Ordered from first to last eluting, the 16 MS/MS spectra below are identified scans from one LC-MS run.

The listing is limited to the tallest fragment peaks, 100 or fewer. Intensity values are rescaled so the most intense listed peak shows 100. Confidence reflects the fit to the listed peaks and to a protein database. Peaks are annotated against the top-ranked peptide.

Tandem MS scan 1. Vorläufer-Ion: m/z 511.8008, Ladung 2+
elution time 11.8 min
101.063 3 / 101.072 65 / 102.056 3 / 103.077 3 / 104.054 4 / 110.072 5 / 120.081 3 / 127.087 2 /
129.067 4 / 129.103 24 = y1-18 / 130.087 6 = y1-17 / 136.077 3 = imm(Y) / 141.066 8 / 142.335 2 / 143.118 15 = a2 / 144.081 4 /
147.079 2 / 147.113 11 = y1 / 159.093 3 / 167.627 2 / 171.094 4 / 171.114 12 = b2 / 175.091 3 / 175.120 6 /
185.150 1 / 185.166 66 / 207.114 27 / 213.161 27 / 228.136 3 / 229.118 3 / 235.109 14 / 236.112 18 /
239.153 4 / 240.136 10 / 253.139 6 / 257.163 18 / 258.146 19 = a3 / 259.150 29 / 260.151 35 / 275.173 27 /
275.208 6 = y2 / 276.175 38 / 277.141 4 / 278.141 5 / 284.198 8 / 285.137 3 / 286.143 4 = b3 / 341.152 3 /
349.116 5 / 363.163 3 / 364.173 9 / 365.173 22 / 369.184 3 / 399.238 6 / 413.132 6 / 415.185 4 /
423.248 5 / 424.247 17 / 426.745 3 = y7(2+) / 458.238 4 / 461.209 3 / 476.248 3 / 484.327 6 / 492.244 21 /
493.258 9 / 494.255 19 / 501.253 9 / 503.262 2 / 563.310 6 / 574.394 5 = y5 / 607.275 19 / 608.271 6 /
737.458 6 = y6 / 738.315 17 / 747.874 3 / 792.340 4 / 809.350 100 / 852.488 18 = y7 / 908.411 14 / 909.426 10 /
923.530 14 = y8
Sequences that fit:
1. VADYSLVKK | highly likely, 90%
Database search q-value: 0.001; Neutral mass: 1021.587 Da

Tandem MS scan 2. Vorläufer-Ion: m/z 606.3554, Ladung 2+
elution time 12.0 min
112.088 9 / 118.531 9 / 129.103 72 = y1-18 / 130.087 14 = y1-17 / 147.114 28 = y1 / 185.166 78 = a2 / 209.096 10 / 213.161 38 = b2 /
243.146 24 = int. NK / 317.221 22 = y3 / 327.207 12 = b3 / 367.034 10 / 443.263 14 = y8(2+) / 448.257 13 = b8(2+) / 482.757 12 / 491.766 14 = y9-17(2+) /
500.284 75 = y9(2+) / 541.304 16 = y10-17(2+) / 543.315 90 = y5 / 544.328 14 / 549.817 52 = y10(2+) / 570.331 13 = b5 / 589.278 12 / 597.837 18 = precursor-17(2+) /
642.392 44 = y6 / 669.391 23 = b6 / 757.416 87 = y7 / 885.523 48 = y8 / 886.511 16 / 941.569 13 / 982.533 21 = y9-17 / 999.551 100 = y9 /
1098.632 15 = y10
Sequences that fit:
1. IVNKDVPEGLK | almost certain, 99%
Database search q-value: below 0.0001; Neutral mass: 1210.696 Da

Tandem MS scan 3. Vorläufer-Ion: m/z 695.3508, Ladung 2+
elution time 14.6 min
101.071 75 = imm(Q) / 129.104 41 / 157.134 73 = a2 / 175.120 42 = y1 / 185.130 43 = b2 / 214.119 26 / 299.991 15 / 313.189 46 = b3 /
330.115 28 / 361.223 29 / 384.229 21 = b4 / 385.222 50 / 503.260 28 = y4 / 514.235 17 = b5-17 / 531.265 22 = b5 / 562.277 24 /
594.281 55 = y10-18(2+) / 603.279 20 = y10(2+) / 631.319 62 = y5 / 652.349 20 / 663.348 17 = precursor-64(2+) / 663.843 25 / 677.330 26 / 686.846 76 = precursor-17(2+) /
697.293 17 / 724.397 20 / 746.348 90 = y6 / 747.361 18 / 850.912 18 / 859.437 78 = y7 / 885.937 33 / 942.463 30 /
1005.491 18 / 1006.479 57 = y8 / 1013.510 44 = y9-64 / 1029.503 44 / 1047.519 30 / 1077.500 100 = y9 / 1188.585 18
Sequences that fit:
1. ALQAM[Oxidation]IDQAQER | almost certain, 99%
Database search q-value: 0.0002; Neutral mass: 1388.687 Da

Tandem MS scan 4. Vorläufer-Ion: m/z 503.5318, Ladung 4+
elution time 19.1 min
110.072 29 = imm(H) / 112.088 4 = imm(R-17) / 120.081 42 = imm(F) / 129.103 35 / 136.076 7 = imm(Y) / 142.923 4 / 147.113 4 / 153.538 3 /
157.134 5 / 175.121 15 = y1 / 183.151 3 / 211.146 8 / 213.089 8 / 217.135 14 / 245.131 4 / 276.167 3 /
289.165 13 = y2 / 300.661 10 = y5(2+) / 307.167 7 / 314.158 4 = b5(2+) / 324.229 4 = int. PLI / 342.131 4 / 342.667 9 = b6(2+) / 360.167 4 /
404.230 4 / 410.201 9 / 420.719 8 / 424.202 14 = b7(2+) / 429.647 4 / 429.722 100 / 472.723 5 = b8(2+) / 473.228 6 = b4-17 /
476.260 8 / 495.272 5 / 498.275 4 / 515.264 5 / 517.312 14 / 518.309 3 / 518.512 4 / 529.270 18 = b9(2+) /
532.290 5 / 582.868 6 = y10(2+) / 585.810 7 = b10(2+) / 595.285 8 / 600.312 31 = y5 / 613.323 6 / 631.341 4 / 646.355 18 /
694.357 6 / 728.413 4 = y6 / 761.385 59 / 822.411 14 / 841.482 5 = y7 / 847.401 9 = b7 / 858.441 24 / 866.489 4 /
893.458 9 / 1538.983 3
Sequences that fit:
1. FGREHGYPLIIKPVDNR | almost certain, 99%
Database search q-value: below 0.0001; Neutral mass: 2010.098 Da
Further peaks fit a co-eluting peptide: FPDELQTR (2+, m/z 503.26): 245.131 b2 | 276.167 y2 | 404.230 y3 | 517.312 y4 | 646.355 y5 | 761.385 y6 | 858.441 y7

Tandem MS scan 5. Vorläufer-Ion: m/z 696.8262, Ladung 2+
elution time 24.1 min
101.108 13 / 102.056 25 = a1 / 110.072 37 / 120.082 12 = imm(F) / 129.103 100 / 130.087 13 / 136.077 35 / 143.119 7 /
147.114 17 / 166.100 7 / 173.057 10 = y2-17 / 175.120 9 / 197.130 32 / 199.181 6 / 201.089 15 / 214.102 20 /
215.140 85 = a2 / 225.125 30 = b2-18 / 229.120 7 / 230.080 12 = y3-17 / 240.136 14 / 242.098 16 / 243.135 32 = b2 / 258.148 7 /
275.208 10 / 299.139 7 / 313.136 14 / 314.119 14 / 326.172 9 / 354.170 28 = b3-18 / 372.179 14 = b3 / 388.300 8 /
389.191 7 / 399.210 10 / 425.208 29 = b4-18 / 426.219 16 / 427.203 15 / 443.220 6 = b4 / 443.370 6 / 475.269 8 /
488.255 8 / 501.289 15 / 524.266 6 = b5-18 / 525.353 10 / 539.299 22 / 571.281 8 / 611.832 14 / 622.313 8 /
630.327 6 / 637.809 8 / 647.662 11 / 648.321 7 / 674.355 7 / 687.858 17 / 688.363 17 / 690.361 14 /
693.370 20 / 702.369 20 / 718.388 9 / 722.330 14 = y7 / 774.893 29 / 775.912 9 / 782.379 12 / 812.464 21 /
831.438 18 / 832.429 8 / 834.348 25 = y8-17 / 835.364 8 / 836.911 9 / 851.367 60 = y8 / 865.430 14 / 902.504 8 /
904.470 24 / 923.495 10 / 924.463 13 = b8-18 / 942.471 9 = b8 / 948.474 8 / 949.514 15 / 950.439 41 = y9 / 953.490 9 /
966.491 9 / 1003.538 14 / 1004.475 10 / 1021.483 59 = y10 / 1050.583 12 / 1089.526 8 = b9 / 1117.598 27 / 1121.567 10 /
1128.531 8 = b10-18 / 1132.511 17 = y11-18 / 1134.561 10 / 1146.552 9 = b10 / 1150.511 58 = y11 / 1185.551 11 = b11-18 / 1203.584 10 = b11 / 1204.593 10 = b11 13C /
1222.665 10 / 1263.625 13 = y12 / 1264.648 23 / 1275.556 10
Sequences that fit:
1. ELEAVERDFGGNG | almost certain, 99%
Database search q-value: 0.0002; Neutral mass: 1391.638 Da

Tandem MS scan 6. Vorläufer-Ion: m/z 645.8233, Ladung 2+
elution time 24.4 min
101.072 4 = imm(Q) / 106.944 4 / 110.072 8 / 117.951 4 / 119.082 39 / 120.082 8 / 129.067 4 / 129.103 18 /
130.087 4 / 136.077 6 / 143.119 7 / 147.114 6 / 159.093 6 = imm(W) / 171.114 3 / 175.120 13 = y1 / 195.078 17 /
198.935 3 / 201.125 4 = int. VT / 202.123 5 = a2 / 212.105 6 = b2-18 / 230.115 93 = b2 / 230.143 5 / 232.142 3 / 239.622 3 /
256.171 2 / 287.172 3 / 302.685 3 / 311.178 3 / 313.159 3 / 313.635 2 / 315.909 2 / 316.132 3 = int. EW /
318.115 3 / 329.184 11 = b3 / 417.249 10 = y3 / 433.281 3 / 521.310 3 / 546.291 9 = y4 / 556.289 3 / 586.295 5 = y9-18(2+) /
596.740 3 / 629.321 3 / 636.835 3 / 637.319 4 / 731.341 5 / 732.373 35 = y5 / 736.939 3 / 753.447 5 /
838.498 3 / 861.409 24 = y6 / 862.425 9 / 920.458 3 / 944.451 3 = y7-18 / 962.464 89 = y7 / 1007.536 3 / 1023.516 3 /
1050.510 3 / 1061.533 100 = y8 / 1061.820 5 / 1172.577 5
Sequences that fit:
1. TQVTEWEIER | almost certain, 99%
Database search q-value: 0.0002; Neutral mass: 1289.632 Da

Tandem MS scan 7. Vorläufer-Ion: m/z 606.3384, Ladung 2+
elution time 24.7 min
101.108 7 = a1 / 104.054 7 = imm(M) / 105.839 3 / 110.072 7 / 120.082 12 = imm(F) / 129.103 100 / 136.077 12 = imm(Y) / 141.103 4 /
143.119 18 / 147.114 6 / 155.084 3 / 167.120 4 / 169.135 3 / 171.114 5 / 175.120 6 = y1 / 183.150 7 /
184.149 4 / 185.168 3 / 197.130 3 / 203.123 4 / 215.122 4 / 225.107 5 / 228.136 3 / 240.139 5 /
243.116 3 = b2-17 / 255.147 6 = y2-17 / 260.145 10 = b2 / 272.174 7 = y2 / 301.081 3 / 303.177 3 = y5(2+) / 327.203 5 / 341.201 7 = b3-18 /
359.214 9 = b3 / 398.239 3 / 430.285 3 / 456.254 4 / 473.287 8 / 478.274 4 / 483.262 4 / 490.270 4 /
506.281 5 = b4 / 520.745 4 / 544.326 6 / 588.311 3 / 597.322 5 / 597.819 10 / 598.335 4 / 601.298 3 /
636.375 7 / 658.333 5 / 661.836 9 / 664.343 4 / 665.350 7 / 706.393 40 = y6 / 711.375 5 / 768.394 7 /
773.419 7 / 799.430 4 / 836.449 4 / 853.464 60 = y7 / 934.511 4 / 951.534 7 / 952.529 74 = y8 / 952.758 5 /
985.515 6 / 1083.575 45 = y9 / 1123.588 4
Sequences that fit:
1. KMVFTGYIPR | almost certain, 99%
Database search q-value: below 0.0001; Neutral mass: 1210.662 Da

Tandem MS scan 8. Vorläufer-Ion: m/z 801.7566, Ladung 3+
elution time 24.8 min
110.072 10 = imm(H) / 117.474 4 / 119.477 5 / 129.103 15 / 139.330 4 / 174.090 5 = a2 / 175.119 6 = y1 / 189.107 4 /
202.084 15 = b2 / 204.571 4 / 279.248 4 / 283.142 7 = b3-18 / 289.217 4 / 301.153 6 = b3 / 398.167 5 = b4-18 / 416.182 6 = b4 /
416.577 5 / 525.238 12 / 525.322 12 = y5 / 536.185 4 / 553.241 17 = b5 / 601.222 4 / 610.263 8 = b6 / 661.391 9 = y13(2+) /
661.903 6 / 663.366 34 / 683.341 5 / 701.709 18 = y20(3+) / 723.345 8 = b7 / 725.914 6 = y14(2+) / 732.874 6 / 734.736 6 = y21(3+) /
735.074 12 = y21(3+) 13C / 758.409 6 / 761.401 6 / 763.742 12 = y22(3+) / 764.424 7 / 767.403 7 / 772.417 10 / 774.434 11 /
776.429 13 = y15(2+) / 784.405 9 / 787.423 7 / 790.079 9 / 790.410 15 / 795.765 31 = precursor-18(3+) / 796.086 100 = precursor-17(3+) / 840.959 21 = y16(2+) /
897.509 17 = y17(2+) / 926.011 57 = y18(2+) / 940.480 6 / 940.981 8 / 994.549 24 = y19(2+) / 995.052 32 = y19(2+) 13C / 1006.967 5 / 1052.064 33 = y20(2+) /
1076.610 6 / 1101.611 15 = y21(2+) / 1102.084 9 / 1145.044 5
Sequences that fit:
1. NSVDHGIETEAERIAAGKPPVGR | almost certain, 99%
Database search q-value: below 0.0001; Neutral mass: 2402.248 Da

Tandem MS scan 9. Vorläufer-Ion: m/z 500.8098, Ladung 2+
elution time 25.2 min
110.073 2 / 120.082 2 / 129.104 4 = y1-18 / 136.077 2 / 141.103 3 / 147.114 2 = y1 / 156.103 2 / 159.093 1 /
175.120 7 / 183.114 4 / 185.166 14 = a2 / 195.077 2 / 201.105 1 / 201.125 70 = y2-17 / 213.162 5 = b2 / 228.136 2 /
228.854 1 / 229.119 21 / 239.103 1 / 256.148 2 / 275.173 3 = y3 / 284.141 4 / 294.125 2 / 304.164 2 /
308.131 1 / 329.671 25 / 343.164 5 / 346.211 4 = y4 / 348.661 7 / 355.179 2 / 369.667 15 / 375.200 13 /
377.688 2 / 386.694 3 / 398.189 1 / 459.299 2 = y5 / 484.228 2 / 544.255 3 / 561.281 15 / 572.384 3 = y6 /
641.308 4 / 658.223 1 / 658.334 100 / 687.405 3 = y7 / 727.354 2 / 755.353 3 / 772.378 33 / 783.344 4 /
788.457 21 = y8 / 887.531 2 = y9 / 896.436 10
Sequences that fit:
1. LVTDLIAGAK | almost certain, 99%
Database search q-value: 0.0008; Neutral mass: 999.605 Da
Further peaks fit a co-eluting peptide: DLNPWAER (2+, m/z 500.75): 175.120 y1 | 229.119 b2 | 304.164 y2 | 343.164 b3 | 375.200 y3 | 561.281 y4 | 658.334 y5 | 772.378 y6

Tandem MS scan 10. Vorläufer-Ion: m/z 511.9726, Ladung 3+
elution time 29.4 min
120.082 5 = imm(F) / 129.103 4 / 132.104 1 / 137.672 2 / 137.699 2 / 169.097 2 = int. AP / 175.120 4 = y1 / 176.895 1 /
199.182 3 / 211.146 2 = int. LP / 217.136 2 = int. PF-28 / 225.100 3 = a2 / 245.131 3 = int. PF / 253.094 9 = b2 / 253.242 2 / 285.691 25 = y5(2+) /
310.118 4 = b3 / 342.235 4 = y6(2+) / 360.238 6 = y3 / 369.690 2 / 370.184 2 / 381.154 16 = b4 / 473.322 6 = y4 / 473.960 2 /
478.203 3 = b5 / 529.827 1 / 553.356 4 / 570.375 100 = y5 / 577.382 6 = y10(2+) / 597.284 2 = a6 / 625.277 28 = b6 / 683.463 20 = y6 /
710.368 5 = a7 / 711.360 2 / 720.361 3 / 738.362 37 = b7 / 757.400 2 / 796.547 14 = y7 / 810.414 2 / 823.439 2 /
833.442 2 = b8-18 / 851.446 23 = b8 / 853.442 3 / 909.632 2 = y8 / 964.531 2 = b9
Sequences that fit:
1. DHGAPFILLPLKGR | almost certain, 99%
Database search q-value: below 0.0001; Neutral mass: 1532.896 Da

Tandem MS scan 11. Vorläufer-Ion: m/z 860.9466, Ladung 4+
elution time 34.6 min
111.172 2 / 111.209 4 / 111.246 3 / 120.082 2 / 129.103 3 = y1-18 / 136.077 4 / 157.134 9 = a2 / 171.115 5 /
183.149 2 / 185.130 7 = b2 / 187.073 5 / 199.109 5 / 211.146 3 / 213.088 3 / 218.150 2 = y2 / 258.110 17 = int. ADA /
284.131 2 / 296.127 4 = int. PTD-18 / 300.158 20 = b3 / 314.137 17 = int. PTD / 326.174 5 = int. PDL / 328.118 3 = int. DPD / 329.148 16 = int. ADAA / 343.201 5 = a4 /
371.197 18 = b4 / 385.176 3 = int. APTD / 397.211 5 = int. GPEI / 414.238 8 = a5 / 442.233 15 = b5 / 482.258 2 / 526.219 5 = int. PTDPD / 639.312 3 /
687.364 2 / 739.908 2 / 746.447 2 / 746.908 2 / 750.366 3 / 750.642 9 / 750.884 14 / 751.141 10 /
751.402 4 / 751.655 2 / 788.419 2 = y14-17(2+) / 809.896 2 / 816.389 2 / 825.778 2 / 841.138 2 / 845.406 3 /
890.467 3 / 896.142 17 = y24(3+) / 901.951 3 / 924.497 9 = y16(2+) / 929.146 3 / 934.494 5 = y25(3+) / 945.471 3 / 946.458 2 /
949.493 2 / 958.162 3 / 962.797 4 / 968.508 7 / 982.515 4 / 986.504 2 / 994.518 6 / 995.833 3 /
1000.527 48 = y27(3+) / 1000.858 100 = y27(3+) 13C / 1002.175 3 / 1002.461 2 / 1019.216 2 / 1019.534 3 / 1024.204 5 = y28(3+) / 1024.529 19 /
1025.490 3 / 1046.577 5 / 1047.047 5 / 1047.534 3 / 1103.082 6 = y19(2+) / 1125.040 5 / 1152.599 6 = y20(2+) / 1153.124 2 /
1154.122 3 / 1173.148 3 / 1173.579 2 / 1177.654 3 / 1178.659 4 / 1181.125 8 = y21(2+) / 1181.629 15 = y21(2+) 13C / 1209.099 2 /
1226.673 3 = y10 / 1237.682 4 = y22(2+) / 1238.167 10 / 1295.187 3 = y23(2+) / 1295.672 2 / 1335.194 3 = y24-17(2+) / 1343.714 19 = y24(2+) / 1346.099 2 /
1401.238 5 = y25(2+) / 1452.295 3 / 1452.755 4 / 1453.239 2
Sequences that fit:
1. LADAAPTDPDLGVIEDVRDHGGPEIWVIRDAK | highly likely, 90%
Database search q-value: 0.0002; Neutral mass: 3439.757 Da

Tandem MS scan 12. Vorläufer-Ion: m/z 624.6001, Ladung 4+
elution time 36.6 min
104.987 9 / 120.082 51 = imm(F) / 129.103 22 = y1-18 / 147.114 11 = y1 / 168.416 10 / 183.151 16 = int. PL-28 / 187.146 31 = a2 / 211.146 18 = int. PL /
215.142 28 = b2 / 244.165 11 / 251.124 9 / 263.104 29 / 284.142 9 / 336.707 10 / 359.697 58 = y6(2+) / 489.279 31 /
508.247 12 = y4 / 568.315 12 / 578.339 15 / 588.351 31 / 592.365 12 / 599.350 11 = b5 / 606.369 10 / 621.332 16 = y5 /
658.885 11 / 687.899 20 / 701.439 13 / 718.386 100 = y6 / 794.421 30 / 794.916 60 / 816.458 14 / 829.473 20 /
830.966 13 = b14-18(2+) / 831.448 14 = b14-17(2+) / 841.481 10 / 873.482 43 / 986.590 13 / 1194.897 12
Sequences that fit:
1. TIRDIKEQIIYFGTVPLMTEK | highly likely, 90%
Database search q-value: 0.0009; Neutral mass: 2494.371 Da

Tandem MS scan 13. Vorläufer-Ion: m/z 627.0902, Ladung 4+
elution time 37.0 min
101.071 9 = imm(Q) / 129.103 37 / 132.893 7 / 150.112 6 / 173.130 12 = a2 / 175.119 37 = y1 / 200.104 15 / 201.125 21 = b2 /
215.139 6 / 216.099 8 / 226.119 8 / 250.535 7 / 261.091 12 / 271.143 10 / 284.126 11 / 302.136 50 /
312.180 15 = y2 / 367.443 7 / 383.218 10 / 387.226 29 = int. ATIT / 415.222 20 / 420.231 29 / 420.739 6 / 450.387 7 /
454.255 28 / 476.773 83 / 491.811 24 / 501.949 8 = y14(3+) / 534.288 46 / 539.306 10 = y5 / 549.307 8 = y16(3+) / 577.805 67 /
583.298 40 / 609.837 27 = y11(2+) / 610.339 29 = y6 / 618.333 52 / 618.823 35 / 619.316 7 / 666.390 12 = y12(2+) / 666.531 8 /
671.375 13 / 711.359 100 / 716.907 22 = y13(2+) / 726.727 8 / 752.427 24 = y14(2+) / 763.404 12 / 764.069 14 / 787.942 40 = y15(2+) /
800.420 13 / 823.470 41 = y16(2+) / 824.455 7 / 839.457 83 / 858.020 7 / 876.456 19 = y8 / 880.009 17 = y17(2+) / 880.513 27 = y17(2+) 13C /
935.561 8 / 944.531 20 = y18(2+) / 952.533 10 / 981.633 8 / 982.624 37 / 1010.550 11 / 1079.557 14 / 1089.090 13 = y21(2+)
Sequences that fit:
1. LSQGTMELAAATITKIEHAGLGHR | almost certain, 99%
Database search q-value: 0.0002; Neutral mass: 2504.332 Da

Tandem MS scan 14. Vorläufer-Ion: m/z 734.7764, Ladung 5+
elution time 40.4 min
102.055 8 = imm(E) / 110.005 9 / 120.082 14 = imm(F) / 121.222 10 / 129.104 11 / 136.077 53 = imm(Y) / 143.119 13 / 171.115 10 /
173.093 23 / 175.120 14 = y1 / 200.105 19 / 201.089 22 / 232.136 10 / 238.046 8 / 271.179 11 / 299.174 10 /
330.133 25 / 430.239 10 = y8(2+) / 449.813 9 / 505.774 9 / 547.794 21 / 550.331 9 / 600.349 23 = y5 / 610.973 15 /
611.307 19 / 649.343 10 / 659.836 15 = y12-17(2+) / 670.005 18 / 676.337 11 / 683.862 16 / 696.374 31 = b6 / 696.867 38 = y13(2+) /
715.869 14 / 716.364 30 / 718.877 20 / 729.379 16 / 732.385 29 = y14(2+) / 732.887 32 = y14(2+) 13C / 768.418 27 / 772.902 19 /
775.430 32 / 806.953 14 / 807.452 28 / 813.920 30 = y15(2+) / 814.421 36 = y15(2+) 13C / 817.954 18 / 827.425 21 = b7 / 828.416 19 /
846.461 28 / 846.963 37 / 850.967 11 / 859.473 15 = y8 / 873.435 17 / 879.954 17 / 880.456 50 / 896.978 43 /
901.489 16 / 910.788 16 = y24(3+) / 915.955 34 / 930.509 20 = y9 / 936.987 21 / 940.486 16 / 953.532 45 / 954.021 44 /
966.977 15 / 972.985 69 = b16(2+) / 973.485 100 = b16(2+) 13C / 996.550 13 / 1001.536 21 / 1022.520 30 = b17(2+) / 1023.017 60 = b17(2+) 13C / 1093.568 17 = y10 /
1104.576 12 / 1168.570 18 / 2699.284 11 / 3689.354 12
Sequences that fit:
1. RPDLVDMIIFRENTEDVYAGIEYATGTPEAKR | highly likely, 90%
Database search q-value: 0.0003; Neutral mass: 3668.846 Da

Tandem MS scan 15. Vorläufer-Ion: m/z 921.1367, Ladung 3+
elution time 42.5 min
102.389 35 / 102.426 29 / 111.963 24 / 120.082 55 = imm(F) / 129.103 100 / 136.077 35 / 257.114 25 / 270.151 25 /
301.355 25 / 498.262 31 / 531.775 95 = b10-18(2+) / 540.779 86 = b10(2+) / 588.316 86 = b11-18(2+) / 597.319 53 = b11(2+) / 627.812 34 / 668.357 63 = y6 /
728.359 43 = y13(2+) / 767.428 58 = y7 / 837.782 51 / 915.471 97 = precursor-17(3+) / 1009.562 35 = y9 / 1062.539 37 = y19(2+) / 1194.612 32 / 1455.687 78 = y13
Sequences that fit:
1. HDRTGAELLSLISDDENKVFGAAFR | highly likely, 90%
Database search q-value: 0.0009; Neutral mass: 2760.388 Da

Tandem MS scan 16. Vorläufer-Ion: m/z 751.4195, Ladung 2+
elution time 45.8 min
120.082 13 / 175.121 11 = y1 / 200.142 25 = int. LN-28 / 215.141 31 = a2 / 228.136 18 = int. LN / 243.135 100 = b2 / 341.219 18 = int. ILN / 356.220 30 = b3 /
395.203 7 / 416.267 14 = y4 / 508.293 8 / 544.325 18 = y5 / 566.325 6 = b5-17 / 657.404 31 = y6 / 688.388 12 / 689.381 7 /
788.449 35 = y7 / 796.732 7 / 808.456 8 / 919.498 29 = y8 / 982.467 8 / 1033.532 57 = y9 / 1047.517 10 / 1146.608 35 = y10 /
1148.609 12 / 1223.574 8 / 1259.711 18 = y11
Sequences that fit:
1. IEILNMMLQGALR | almost certain, 99%
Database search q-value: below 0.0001; Neutral mass: 1500.824 Da

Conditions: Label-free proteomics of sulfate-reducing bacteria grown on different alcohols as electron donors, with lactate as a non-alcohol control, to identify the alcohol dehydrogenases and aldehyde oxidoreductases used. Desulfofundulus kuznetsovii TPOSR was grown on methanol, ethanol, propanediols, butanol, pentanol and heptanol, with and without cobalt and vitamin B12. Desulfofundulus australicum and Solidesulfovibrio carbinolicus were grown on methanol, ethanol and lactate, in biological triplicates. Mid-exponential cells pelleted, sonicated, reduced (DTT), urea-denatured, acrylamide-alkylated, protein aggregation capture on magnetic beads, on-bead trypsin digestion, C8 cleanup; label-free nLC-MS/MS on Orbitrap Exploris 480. The sample: material: cells; genotype: wild type; treatment: electron donor: ethanol; dose: 20 mM; medium: sulfate basal medium with cobalt and vitamin B12; time: mid-exponential phase. enzyme=trypsin. Instrument = Orbitrap Exploris 480; fragmentation = HCD.